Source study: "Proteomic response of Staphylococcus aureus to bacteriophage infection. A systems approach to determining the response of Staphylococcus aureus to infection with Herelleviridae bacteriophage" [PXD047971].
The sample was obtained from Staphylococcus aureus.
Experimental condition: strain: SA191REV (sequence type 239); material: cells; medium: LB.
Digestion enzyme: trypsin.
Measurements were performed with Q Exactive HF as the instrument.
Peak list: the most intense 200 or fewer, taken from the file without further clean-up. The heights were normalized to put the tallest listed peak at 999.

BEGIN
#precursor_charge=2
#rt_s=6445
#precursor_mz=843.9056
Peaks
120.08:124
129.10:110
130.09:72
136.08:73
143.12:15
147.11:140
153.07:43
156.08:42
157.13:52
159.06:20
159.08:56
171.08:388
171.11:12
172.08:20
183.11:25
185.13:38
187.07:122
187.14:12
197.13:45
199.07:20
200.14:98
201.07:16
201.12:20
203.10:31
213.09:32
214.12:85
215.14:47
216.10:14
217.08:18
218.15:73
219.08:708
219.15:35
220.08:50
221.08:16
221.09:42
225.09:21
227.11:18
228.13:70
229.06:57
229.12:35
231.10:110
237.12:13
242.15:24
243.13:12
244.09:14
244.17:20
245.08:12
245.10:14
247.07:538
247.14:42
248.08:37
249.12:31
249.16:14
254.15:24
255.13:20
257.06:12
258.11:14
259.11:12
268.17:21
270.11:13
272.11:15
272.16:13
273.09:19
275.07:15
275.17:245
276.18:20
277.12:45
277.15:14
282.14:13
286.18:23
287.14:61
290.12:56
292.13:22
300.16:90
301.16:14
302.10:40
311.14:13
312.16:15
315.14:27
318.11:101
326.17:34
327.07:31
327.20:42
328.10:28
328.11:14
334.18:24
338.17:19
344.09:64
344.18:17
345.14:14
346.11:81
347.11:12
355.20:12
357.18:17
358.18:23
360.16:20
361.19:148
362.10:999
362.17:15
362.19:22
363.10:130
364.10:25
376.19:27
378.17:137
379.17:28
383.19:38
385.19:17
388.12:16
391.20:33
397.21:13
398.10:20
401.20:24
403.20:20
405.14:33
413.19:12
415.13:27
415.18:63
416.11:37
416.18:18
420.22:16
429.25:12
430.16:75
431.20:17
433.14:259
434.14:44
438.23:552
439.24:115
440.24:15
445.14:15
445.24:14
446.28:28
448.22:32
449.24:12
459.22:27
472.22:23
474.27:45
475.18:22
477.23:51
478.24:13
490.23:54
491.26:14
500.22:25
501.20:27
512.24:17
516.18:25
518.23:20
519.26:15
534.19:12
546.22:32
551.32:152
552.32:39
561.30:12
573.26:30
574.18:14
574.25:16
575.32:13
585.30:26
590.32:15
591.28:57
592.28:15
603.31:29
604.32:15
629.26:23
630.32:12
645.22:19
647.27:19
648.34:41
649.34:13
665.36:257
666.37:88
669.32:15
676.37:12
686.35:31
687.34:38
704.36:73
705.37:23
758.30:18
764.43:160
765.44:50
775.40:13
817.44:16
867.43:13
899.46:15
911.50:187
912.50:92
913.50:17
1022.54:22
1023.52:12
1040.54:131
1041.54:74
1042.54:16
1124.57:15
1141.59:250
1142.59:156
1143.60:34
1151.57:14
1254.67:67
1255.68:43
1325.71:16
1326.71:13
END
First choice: DMDALTEFVNIYGAK - 0.99
Modifications: none
Chemical formula: C75H115N17O25S
Theoretical neutral mass: 1685.7971 Da
Error: -0.3 ppm
Intensity explained: 77%
Bond coverage: 13 of 14
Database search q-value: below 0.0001
Source protein: Aspartate--tRNA ligase (aspS, P67014)
Protein positions: 340-354
Neutral mass: 1685.797 Da
Order not fixed by the main ion series: D1-M2
Peak assignments:
* 362.10 = b3
* 219.08 = a2
* 438.23 = y4
* 247.07 = b2
* 433.14 = b4
* 665.36 = y6
* 1141.59 = y10
* 275.17 = y3
* 911.50 = y8
* 764.43 = y7
* 1142.59 = y10 13C
* 551.32 = y5
* 361.19 = FVN internal
* 147.11 = y1
* 378.17 = TEF internal
* 1040.54 = y9
* 363.10 = b3 13C
* 120.08 = immonium F
* 187.07 = DA internal
* 439.24 = y4 13C
* 129.10 = y1-H2O
* 231.10 = TE internal
* 318.11 = MDA internal
* 200.14 = y2-H2O
* 912.50 = y8 13C
* 300.16 = DAL internal
* 666.37 = y6 13C
* 214.12 = VN internal
* 1041.54 = y9 13C
* 218.15 = y2
* 136.08 = immonium Y
* 130.09 = y1-NH3
* 228.13 = NI internal
* 1254.67 = y11
* 344.09 = b3-H2O
* 229.06 = b2-H2O
* 159.08 = DA-CO internal
* 490.23 = EFVN internal
* 157.13 = AL-CO internal
* 477.23 = TEFV internal
* 765.44 = y7 13C
* 220.08 = a2 13C
* 215.14 = LT internal
* 277.12 = EF internal
* 474.27 = FVNI internal
* 197.13 = LT-H2O internal
* 434.14 = b4 13C
* 1255.68 = y11 13C
* 327.20 = VNI internal
* 221.09 = YG internal
* 247.14 = FV internal
* 648.34 = y6-NH3
* 552.32 = y5 13C
* 185.13 = AL internal
* 248.08 = b2 13C
* 219.15 = FV-CO internal
* 326.17 = LTE-H2O internal
* 1143.60 = y10 13C2
* 391.20 = NIY internal
* 405.14 = a4
* 448.22 = NIYG internal
* 546.22 = b5
* 213.09 = TE-H2O internal
* 203.10 = TE-CO internal
* 249.12 = EF-CO internal
* 379.17 = TEF internal 13C
* 415.13 = b4-H2O
* 376.19 = EFV internal
* 334.18 = IYG internal
* 401.20 = DALT internal
* 629.26 = b6-H2O
* 358.18 = EFV-H2O internal
* 286.18 = ALT internal
* 362.19 = FVN internal 13C
* 1022.54 = y9-H2O
* 292.13 = YGA internal
* 268.17 = ALT-H2O internal
* 518.23 = a5
* 360.16 = TEF-H2O internal
* 201.12 = y2-NH3
* 276.18 = y3 13C
* 647.27 = b6
* 758.30 = b7-H2O
* 344.18 = LTE internal
* 431.20 = MDAL internal
* 913.50 = y8 13C2
* 420.22 = y4-H2O
* 1042.54 = y9 13C2
* 1325.71 = y12
* 1124.57 = y10-NH3
* 440.24 = y4 13C2
* 249.16 = IY-CO internal
* 277.15 = IY internal
* 301.16 = DAL internal 13C
* 649.34 = y6-NH3 13C
* 478.24 = TEFV internal 13C
* 1326.71 = y12 13C
* 187.14 = LT-CO internal
* 1023.52 = y9-NH3
* 259.11 = EF-H2O internal